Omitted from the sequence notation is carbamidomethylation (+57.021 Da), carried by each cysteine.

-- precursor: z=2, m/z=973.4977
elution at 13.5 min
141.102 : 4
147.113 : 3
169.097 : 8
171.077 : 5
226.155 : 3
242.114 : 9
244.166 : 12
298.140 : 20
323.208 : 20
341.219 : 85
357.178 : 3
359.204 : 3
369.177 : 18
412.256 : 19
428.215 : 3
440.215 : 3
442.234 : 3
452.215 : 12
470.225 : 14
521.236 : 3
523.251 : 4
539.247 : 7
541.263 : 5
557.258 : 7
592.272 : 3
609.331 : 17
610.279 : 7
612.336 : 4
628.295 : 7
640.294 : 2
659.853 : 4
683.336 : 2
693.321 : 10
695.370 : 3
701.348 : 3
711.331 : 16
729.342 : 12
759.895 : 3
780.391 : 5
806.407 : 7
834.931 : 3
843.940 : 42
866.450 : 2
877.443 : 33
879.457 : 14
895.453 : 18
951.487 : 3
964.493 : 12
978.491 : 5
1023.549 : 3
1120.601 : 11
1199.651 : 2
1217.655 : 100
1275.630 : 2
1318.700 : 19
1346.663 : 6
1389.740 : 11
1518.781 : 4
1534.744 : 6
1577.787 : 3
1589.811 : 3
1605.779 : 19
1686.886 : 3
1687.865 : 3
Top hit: STAPAEATPPKPGEAEAPPK - 99%
Formula: C85H136N22O30 | Theoretical neutral mass: 1944.9793 Da | Cleavages seen: 15 of 19 | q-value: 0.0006 | Source protein: BAG family molecular chaperone regulator 3 (BAG3, O95817) | Protein positions: 399-418 | Species: Homo sapiens | Neutral mass: 1944.981 Da | Order taken from the database: S1-T2, P12-E14, A15-E16
Assigned peaks:
141.102 : 4 <internal AP-CO>
147.113 : 3 <y1>
169.097 : 8 <internal AP>
171.077 : 5 <b2-H2O>
226.155 : 3 <y2-H2O>
242.114 : 9 <b3-H2O>
244.166 : 12 <y2>
298.140 : 20 <internal PAE>
323.208 : 20 <y3-H2O>
341.219 : 85 <y3>
357.178 : 3 <b4>
359.204 : 3 <unknown>
369.177 : 18 <internal APAE>
412.256 : 19 <y4>
428.215 : 3 <b5>
440.215 : 3 <unknown>
442.234 : 3 <unknown>
452.215 : 12 <unknown>
470.225 : 14 <internal PAEAT>
521.236 : 3 <unknown>
523.251 : 4 <unknown>
539.247 : 7 <b6-H2O>
541.263 : 5 <unknown>
557.258 : 7 <b6>
592.272 : 3 <unknown>
609.331 : 17 <y12^2>
610.279 : 7 <b7-H2O>
612.336 : 4 <y6>
628.295 : 7 <b7>
640.294 : 2 <unknown>
659.853 : 4 <y13^2>
683.336 : 2 <unknown>
693.321 : 10 <unknown>
695.370 : 3 <y14^2>
701.348 : 3 <a8>
711.331 : 16 <b8-H2O>
729.342 : 12 <b8>
759.895 : 3 <y15^2>
780.391 : 5 <y8-H2O>
806.407 : 7 <unknown>
834.931 : 3 <y17-H2O^2>
843.940 : 42 <y17^2>
866.450 : 2 <unknown>
877.443 : 33 <y9-H2O>
879.457 : 14 <y18^2>
895.453 : 18 <y9>
951.487 : 3 <unknown>
964.493 : 12 <parent-H2O^2>
978.491 : 5 <unknown>
1023.549 : 3 <y10>
1120.601 : 11 <y11>
1199.651 : 2 <y12-H2O>
1217.655 : 100 <y12>
1275.630 : 2 <unknown>
1318.700 : 19 <y13>
1346.663 : 6 <unknown>
1389.740 : 11 <y14>
1518.781 : 4 <y15>
1534.744 : 6 <b16>
1577.787 : 3 <a17>
1589.811 : 3 <y16>
1605.779 : 19 <b17>
1686.886 : 3 <y17>
1687.865 : 3 <unknown>

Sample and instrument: Species of origin: Homo sapiens. Recorded for this sample: strain: HEK293; material: cells; genotype: BAG3-FLAG + CaMKIIβ(D-S)-Myc overexpression; extract: anti-FLAG immunoprecipitate, BAG3 gel band, trypsin digest. Digestion was done with trypsin. The instrument was Q Exactive, and the fragmentation method was HCD.